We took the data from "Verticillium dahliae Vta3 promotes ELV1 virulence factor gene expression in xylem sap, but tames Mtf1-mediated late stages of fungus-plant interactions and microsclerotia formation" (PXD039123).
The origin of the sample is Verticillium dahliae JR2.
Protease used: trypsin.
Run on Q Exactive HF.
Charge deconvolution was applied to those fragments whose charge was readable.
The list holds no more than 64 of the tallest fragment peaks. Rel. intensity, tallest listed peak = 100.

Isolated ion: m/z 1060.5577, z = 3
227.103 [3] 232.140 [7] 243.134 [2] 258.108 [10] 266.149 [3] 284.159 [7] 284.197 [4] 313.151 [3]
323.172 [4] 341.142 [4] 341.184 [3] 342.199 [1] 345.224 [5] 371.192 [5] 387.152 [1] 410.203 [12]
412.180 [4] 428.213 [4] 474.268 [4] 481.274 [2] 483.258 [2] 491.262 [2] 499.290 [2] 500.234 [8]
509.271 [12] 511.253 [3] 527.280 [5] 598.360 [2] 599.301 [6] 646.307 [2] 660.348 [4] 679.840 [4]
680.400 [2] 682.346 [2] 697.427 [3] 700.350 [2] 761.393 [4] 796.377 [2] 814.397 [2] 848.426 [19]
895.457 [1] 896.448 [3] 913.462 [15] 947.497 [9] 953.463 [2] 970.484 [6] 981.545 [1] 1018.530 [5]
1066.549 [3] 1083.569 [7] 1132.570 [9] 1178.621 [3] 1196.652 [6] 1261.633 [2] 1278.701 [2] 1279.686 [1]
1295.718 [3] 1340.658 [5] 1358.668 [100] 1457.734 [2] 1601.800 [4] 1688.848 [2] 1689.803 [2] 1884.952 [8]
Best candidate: DAALEVTNVGLLVPVSGSVPENAVSTWEIGR
ID confidence: 99%
Modifications: none; Calculated monoisotopic mass: 3178.6510 Da; Backbone bonds with an ion: 23 of 30; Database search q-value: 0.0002; Precursor neutral mass: 3178.651 Da; Residues the ladder does not order: D1-A3, P14-S16, G17-S18, P20-E21, G30-R31
Explained peaks: 227.103 internal PE; 232.140 y2; 243.134 internal LE; 258.108 b3; 266.149 internal PVS-H2O; 284.159 internal PVS; 284.197 internal GLL; 341.184 internal PVSG; 345.224 y3; 371.192 b4; 412.180 internal PENA; 428.213 internal PVSGS; 474.268 y4; 500.234 b5; 511.253 internal PENAV; 527.280 internal PVSGSV; 599.301 b6; 660.348 y5; 679.840 y12++; 682.346 b7-H2O; 700.350 b7; 761.393 y6; 796.377 b8-H2O; 814.397 b8; 848.426 y7; 895.457 b9-H2O; 913.462 b9; 947.497 y8; 953.463 b10-NH3; 970.484 b10; 1018.530 y9; 1066.549 b11-NH3; 1083.569 b11; 1132.570 y10; 1196.652 b12; 1278.701 b13-NH3; 1295.718 b13; 1340.658 y12-H2O; 1358.668 y12; 1457.734 y13; 1601.800 y15; 1884.952 y18